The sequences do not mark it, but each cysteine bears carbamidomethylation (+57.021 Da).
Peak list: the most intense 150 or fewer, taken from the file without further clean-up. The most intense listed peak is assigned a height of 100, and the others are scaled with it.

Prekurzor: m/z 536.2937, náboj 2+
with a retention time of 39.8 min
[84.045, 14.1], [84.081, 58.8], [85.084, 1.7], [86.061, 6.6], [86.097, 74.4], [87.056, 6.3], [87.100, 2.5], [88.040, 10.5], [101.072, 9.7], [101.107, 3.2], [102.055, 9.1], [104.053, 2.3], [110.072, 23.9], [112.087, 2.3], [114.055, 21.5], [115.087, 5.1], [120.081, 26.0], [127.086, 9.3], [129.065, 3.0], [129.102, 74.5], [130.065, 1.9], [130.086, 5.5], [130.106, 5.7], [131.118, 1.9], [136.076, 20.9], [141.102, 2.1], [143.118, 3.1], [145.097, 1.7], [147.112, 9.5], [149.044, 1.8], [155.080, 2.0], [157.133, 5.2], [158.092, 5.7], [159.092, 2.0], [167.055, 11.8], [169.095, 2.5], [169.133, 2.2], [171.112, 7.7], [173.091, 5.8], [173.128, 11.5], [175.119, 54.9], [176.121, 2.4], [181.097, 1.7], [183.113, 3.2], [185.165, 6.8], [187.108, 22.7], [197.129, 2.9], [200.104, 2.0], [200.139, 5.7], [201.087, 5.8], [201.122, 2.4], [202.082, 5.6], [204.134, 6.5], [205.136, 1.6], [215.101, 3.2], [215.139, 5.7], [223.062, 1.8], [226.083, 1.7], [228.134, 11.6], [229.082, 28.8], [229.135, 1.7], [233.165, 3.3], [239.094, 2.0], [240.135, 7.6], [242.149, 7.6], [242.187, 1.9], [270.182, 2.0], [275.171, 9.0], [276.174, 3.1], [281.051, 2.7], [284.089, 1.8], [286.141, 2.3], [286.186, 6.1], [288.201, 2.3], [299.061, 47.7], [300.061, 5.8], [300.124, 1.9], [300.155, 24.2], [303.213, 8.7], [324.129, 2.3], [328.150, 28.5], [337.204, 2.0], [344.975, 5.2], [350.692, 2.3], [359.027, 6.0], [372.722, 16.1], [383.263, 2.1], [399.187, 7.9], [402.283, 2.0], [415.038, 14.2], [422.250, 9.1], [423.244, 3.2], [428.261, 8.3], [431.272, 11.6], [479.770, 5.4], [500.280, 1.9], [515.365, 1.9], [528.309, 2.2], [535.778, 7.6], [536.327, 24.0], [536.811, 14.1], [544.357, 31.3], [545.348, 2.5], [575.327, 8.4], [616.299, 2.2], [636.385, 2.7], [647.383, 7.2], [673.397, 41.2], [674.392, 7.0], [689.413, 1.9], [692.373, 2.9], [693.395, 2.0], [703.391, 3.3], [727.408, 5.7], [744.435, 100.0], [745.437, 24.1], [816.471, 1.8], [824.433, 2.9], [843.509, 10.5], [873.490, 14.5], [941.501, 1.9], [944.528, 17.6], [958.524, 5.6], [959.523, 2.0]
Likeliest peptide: (ac)-ADVAELQKR
Estimated confidence: confident, 99%
Modified residues: acetylation on the N-terminus
Elemental formula: C45H78N14O16
Precursor mass error: +0.8 ppm
Intensity explained: 54%
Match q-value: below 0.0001
Protein: Ubiquitin-like modifier-activating enzyme 5 (DPMN_185405, A0A9D4DKB6)
Order taken from the database: none
Fragment ions: 175.119 -> y1, 303.213 -> y2, 431.272 -> y3, 544.357 -> y4, 673.397 -> y5, 337.204 -> y5^2, 744.435 -> y6, 372.722 -> y6^2, 843.509 -> y7, 958.524 -> y8, 479.770 -> y8^2, 114.055 -> b1, 229.082 -> b2, 328.150 -> b3, 399.187 -> b4, 158.092 -> y1-17, 286.186 -> y2-17, 727.408 -> y6-17, 941.501 -> y8-17, 86.061 -> a1, 201.087 -> a2, 300.155 -> a3, 143.118 -> int. VA-28, 171.112 -> int. VA, 187.108 -> int. DV-28, 215.101 -> int. DV, 242.149 -> int. LQ, 286.141 -> int. DVA, 84.045 -> imm E-18, 84.081 -> imm K-17, 86.097 -> imm L/I, 88.040 -> imm D, 101.072 -> imm Q, 101.107 -> imm K, 102.055 -> imm E, 112.087 -> imm R-17, 85.084 -> imm K-17+i, 87.100 -> imm L/I+i, 176.121 -> y1+i, 745.437 -> y6+i, 959.523 -> y8+i

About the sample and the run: Species: Dreissena polymorpha. The proteins underwent trypsin digestion. Data acquired on Q Exactive.